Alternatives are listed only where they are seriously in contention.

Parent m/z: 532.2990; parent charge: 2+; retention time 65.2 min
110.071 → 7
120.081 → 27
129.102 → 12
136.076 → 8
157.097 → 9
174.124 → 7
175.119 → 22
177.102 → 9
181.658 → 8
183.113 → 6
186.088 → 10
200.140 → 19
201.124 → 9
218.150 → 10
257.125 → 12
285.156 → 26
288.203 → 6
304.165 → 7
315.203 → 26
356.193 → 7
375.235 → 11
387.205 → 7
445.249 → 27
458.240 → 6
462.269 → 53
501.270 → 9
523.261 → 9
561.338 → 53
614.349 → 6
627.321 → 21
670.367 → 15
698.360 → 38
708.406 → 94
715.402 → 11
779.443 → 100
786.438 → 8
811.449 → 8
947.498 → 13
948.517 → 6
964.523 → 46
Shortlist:
1. VGQAFVSSLR (99%)
PTMs: none
Calculated mass: 1062.5822 Da
Precursor error: +1.2 ppm
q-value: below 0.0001
Protein: Phospholipase Culp4 (cut4, O06319)
Neutral mass: 1062.583 Da
Stretches of unproven order: none
Ions assigned: 120.08 [imm F], 129.10 [a2], 157.10 [b2], 175.12 [y1], 183.11 [int(SL-H2O)], 186.09 [int(GQ)], 201.12 [int(SL)], 257.13 [int(GQA)], 285.16 [b3], 288.20 [y2], 356.19 [b4], 375.24 [y3], 462.27 [y4], 561.34 [y5], 708.41 [y6], 779.44 [y7], 947.50 [y9-NH3], 964.52 [y9]
Likely interfering peptide: RASPSAGALATIADPAK/3 at m/z 532.96, with 218.15 [y2], 315.20 [y3], 501.27 [y5], 614.35 [y6], 627.32 [b7], 698.36 [b8], 715.40 [y7], 786.44 [y8], 811.45 [b9]

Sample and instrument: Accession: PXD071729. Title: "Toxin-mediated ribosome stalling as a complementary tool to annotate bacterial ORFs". The sample originates from Mycobacterium tuberculosis H37Rv. Digest: trypsin. The peptides were measured on Orbitrap Eclipse.